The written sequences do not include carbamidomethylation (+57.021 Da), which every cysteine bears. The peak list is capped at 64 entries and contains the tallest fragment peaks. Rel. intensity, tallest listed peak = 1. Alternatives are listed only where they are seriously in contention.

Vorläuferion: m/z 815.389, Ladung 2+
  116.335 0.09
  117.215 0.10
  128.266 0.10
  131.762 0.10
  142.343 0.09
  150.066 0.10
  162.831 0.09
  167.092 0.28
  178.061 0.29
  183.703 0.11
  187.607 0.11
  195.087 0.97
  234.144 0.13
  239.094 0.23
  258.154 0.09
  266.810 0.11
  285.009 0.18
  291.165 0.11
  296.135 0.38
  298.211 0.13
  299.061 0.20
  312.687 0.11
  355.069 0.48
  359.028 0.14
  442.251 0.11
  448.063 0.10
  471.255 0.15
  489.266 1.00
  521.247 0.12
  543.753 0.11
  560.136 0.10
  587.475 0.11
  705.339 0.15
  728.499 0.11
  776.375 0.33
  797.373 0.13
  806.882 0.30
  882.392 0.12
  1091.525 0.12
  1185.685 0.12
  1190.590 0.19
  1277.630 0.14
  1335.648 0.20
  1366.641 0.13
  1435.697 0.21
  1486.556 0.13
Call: GHTGSVDTVATDPTGSK
How sure: 99%
Elemental formula: C66H108N20O28
Calculated mass: 1628.7642 Da
Explained intensity: 51%
Bond coverage: 10 of 16
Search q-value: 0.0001
Neutral mass: 1628.763 Da
Explained peaks: a(2) = 167.092 | b(2) = 195.087 | y(2) = 234.144 | y(3) = 291.165 | b(3) = 296.135 | y(5)-H2O = 471.255 | y(5) = 489.266 | b(6)-H2O = 521.247 | y(7) = 705.339 | y(8) = 776.375 | parent-NH3(2+) = 806.882 | y(11) = 1091.525 | y(12) = 1190.590 | y(13) = 1277.630 | y(15) = 1435.697

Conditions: The material is from Sparus aurata. Conditions of this sample: material: liver; trial: net handling; time: 45 days. Protease: trypsin. Acquired on Q Exactive.